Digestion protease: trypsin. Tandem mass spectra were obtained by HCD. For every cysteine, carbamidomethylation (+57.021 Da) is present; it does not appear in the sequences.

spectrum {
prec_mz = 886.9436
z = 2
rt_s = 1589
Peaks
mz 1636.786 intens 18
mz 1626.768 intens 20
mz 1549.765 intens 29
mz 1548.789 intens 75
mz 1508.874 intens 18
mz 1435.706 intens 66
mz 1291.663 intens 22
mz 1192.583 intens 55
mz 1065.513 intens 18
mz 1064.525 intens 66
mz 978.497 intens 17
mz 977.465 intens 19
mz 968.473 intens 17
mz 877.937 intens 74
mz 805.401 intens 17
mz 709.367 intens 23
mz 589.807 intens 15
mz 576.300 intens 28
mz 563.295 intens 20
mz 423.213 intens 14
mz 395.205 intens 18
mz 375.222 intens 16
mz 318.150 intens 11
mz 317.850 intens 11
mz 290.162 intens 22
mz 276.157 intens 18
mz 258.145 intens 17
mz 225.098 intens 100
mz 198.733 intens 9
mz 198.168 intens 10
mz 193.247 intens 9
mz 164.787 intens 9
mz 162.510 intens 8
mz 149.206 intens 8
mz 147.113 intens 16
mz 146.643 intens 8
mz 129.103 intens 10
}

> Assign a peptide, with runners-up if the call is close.
HSLGSVQSTATQSNVEK 98%

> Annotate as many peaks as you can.
y1-H2O at 129.103, y1 at 147.113, b2 at 225.098, y2-H2O at 258.145, y2 at 276.157, y3 at 375.222, b4 at 395.205, b6-H2O at 563.295, y5 at 576.300, b7 at 709.367, y7 at 805.401, parent-H2O++ at 877.937, b10 at 968.473, y10 at 1064.525, y11 at 1192.583, y12 at 1291.663, y14 at 1435.706, y15 at 1548.789, b16 at 1626.768

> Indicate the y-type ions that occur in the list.
y1, y2, y3, y5, y7, y10, y11, y12, y14 and y15.